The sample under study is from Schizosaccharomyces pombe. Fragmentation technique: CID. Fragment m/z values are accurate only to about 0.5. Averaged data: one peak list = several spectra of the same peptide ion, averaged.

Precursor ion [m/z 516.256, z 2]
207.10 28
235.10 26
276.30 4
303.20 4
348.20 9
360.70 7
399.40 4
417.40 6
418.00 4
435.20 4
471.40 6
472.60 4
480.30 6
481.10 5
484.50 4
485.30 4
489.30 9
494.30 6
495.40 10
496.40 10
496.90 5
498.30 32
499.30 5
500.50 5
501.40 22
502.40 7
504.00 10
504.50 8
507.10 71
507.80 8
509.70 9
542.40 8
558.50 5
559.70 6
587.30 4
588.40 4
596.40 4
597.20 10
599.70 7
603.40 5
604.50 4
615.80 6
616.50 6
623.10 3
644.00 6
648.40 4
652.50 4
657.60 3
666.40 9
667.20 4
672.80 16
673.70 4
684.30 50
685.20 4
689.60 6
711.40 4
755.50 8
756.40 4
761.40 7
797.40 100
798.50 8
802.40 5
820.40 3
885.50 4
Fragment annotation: [(496.40, "y4"), (597.20, "y5"), (684.30, "y6"), (797.40, "y7"), (235.10, "b2"), (348.20, "b3"), (435.20, "b4"), (885.50, "b8"), (666.40, "y6-H2O"), (207.10, "a2"), (507.10, "parent-H2O^2"), (685.20, "y6 M+1"), (798.50, "y7 M+1")]
Interpretation: SFLSTSFDK [0.99]
PTMs: none
Molecular formula: C47H70N10O16
Explained intensity: 50%
Backbone bonds with an ion: 5 of 8
Source protein: Pre-mRNA-processing factor 17 (prp17, O43071)
Position in protein: 324-332